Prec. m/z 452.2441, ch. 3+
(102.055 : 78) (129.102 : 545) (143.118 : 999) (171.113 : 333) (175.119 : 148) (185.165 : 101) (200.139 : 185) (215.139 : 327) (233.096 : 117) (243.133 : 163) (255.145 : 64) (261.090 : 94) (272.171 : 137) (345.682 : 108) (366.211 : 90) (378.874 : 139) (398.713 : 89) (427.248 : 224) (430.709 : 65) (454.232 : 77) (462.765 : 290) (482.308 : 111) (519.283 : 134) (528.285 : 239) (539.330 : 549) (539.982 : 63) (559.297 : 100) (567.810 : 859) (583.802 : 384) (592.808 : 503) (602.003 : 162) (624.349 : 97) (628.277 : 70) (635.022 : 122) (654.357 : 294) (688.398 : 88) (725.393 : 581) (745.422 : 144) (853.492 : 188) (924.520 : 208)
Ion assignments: immonium E = 102.055; a2 = 143.118; b2 = 171.113; y1 = 175.119; int AK = 200.139; int EM-CO = 233.096; y2-NH3 = 255.145; int EM = 261.090; y2 = 272.171; y8++ = 427.248; y9++ = 462.765; y4 = 482.308; y10-H2O++ = 519.283; y10++ = 528.285; y5 = 539.330; y11-H2O++ = 583.802; y11++ = 592.808; y6 = 654.357; y7 = 725.393; y8 = 853.492; y9 = 924.520
Peptide candidates:
1. AVEMAKADGPLPR (prob. 0.99)
Modified residues: none | Mass error: +2.2 ppm | Bond coverage: 10 of 12 | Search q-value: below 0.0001 | Protein: Dihydroxy-acid dehydratase (ilvD, B2UR52) | Position in protein: 236-248 | Species: Akkermansia muciniphila | Observed mass: 1353.710 Da | Stretches of unproven order: A1-V2, P10-L11

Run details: The origin of the sample is Akkermansia muciniphila ATCC BAA-835. The sample: strain: MucT (ATCC BAA-835); material: cells; medium: basal medium; treatment: vehicle control; time: 12 h. The peptides come from proteins digested with trypsin. Spectra were recorded on Orbitrap Exploris 480 using HCD fragmentation.